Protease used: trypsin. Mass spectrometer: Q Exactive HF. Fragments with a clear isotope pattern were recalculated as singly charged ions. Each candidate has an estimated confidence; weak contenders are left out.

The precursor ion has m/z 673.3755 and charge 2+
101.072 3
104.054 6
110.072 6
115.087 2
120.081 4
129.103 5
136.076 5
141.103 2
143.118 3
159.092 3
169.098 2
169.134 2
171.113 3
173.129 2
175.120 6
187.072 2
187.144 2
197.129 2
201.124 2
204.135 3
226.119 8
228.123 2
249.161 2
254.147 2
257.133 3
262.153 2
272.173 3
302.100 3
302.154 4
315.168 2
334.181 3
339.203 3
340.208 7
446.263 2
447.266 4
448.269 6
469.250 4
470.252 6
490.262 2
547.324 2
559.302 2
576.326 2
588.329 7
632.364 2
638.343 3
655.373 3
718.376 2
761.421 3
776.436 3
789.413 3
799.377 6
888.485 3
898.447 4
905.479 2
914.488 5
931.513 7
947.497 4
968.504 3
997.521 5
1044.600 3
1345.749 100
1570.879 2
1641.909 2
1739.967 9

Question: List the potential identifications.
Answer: GLMIGIEFGRPR
Confidence: 99%

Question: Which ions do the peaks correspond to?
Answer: y_1 (175.120) | y_2 (272.173) | y_5 (632.364) | y_8 (931.513) | y_9 (1044.600) | y_10 2+ (588.329) | b_2 (171.113) | b_3 (302.154) | y_8-NH3 (914.488) | a_2 (143.118) | prec (1345.749) | immonium M (104.054) | immonium F (120.081)

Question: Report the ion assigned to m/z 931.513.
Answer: Peak at m/z 931.513, assigned y_8: the last 8 residues (GIEFGRPR), charge 1+.